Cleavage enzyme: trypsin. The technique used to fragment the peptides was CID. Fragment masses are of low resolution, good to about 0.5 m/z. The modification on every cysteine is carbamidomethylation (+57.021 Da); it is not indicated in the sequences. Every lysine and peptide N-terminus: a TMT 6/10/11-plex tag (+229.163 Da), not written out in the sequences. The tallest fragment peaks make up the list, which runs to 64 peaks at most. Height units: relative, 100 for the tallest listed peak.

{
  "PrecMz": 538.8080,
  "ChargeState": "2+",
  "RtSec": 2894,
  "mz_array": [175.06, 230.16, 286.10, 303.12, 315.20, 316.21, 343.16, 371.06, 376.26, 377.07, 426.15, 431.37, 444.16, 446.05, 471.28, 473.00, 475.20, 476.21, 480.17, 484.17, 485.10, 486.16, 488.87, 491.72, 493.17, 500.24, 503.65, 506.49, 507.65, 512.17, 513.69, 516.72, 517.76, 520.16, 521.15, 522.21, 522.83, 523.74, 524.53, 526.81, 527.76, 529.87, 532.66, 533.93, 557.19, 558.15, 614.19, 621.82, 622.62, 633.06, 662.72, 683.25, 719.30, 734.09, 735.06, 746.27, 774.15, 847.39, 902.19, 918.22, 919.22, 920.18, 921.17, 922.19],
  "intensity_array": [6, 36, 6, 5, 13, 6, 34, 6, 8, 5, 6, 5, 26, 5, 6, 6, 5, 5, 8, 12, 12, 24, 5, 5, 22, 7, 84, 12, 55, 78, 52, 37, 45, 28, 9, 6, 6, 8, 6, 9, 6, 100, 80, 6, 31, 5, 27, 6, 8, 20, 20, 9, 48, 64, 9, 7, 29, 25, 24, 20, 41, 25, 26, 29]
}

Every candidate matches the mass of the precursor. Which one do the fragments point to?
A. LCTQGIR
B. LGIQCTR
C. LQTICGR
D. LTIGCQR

The answer is D, LTIGCQR. A count of matched b and y ions gives 6 for A, 5 for B, 5 for C and 11 for D.

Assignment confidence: almost certain
Fragment matches: y1 175.06 | y2-17 286.10 | y2 303.12 | a1 315.20 | b1 343.16 | b2-18 426.15 | b2 444.16 | y3-17 446.05 | y4 520.16 | y4 isotope 521.15 | precursor-18^2 529.87 | b3 557.19 | b3 isotope 558.15 | b4 614.19 | y5 633.06 | y6 734.09 | y6 isotope 735.06 | a5 746.27 | b5 774.15 | b6 902.19